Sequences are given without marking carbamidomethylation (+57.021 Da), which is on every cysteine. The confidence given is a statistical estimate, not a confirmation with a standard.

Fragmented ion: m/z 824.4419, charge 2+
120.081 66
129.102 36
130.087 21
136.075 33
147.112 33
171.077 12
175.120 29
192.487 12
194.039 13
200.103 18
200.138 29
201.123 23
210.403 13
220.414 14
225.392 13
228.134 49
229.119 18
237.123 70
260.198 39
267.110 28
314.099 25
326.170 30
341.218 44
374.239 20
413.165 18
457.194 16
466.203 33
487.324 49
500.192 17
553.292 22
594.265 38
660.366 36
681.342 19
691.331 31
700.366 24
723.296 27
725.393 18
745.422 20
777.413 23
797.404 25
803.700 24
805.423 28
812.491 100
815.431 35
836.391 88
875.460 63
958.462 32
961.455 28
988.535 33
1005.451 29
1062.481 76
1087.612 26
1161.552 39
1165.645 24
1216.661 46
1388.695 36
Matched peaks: 147.11 is y1 +K | 260.20 is y2 +L | 374.24 is y3 +N | 487.32 is y4 +L | 812.49 is y7 +PLD | 660.37 is y11(2+) | 200.10 is b2 +AQ | 466.20 is b4 +EH | 594.27 is b5 +Q | 723.30 is b6 +E | 836.39 is b7 +L | 1161.55 is b10 +PLD | 1388.70 is b12 +LN | 129.10 is y1-H2O | 130.09 is y1-NH3 | 1165.65 is y10-NH3 | 815.43 is p-H2O(2+) | 326.17 is int PLD | 341.22 is int LNL
Best match: AQEHQELPLDLNLK (confidence 99%)
Intensity explained: 41%; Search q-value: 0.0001; Species: Mus musculus; Measured neutral mass: 1646.869 Da; Residues the ladder does not order: A1-Q2, P8-D10

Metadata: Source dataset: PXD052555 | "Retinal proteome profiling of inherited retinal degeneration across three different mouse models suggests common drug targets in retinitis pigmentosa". Biological source: Mus musculus. The sample: material: retina; genotype: wild type; health: healthy; time: postnatal day 38; setting: dark rearing to postnatal day 28, then cyclic light rearing for 9 days; sex: female. Enzyme: trypsin. The peptide ions were fragmented by HCD; the mass spectrometer was Q Exactive.